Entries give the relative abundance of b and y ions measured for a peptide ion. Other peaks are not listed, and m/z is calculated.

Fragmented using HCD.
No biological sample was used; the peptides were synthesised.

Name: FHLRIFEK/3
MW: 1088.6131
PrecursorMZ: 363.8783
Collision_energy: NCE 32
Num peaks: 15
147.113 55 y_1
212.116 39 y_3++
276.155 8 y_2
277.664 35 b_4++
285.135 100 b_2
334.206 63 b_5++
403.250 46 y_6++
407.740 88 b_6++
423.224 19 y_3
471.780 79 y_7++
554.320 30 b_4
667.404 46 b_5
692.409 40 y_5
805.493 58 y_6
814.472 25 b_6

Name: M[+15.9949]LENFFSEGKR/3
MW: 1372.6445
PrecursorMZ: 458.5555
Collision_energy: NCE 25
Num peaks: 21
175.119 8 y_1
180.621 6 y_3++
245.143 3 y_4++
261.127 14 b_2
288.659 22 y_5++
303.214 2 y_2
360.235 24 y_3
362.193 19 y_6++
390.169 6 b_3
435.727 20 y_7++
489.278 25 y_4
492.749 34 y_8++
504.212 10 b_4
557.270 100 y_9++
576.310 99 y_5
613.812 39 y_10++
651.281 27 b_5
723.378 22 y_6
798.349 1 b_6
870.447 7 y_7
984.490 2 y_8

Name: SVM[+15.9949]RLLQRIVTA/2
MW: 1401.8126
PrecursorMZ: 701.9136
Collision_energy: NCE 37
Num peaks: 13
187.108 64 b_2
191.103 76 y_2
334.143 45 b_3
422.739 48 b_7++
500.790 41 b_8++
557.332 56 b_9++
559.356 51 y_5
687.415 78 y_6
800.499 100 y_7
844.471 40 b_7
913.583 85 y_8
1000.572 40 b_8
1113.656 22 b_9

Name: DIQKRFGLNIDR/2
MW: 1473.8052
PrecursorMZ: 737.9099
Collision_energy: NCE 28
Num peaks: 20
175.119 64 y_1
229.118 1 b_2
290.146 2 y_2
357.177 1 b_3
403.230 2 y_3
495.778 2 y_8++
517.273 1 y_4
536.799 2 b_9++
559.825 3 y_9++
593.341 2 b_10++
623.854 4 y_10++
641.373 3 b_5
650.854 5 b_11++
680.396 100 y_11++
687.378 3 y_6
834.447 9 y_7
958.547 1 b_8
1072.590 1 b_9
1185.674 3 b_10
1300.701 38 b_11

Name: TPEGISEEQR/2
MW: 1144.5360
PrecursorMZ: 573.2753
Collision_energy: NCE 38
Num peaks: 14
175.119 13 y_1
199.108 48 b_2
303.178 26 y_2
328.150 7 b_3
385.172 10 b_4
432.220 13 y_3
498.256 1 b_5
522.751 23 y_9++
561.263 11 y_4
648.295 79 y_5
761.379 15 y_6
818.400 100 y_7
947.443 67 y_8
1044.496 9 y_9

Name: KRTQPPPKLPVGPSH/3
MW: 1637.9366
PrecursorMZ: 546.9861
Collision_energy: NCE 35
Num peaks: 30
156.077 80 y_1
243.109 9 y_2
285.203 2 b_2
297.156 49 y_6++
306.185 49 b_5++
340.162 22 y_3
353.698 6 y_7++
354.711 59 b_6++
386.251 2 b_3
397.183 66 y_4
403.238 16 b_7++
467.285 45 b_8++
496.251 18 y_5
514.310 31 b_4
523.827 66 b_9++
563.324 5 y_11++
572.353 3 b_10++
593.304 100 y_6
611.362 26 b_5
621.888 4 b_11++
650.398 8 b_12++
706.388 16 y_7
708.415 9 b_6
742.441 9 b_14++
805.468 1 b_7
834.483 5 y_8
931.536 11 y_9
933.563 17 b_8
1028.589 4 y_10
1046.647 12 b_9

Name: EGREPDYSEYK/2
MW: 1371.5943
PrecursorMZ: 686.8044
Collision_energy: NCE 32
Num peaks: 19
147.113 36 y_1
310.176 78 y_2
343.172 9 b_3
424.183 3 b_7++
439.219 5 y_3
467.699 5 b_8++
472.215 9 b_4
526.251 10 y_4
532.220 4 b_9++
622.283 21 y_10++
684.295 59 b_6
689.314 30 y_5
804.341 1 y_6
847.358 16 b_7
901.394 16 y_7
934.390 20 b_8
1030.436 4 y_8
1063.433 100 b_9
1226.496 25 b_10

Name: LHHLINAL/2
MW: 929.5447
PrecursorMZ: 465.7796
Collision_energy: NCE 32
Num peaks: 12
132.102 59 y_1
203.139 31 y_2
251.150 68 b_2
307.692 10 b_5++
317.182 3 y_3
364.714 56 b_6++
388.209 100 b_3
400.232 19 b_7++
501.293 74 b_4
614.377 39 b_5
728.420 31 b_6
799.457 17 b_7

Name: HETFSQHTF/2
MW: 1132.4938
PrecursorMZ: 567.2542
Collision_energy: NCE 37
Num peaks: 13
166.086 18 y_1
267.109 100 b_2
267.134 15 y_2
368.156 14 b_3
404.193 24 y_3
434.191 16 b_7++
484.715 10 b_8++
515.225 18 b_4
602.257 23 b_5
619.283 29 y_5
730.315 64 b_6
867.400 9 y_7
996.442 7 y_8

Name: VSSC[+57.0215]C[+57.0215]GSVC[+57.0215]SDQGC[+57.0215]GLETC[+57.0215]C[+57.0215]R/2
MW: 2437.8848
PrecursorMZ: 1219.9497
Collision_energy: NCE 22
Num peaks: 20
495.180 34 y_3
596.228 57 y_4
725.271 39 y_5
837.323 22 b_8
895.376 41 y_7
1003.368 20 y_17++
1055.407 18 y_8
1083.383 36 y_18++
1112.428 55 y_9
1126.899 55 y_19++
1199.413 38 b_11
1240.487 41 y_10
1327.471 41 b_12
1355.514 29 y_11
1442.546 31 y_12
1544.523 18 b_14
1602.576 100 y_13
1701.645 22 y_14
1714.629 23 b_16
1845.698 22 y_16

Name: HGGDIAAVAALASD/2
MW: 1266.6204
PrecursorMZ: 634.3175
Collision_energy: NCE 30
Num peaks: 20
134.045 3 y_1
195.088 1 b_2
221.077 19 y_2
292.114 7 y_3
311.651 3 b_7++
361.185 40 b_8++
367.136 2 b_4
396.704 100 b_9++
405.198 2 y_4
432.222 61 b_10++
480.220 3 b_5
488.764 11 b_11++
524.283 2 b_12++
551.257 5 b_6
622.294 18 b_7
721.363 19 b_8
792.400 16 b_9
863.437 53 b_10
976.521 10 b_11
1047.558 5 b_12

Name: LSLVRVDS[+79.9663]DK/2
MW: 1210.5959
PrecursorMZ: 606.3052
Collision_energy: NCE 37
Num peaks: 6
147.113 100 y_1
201.123 61 b_2
262.140 15 y_2
314.207 5 b_3
569.377 23 b_5
783.472 19 b_7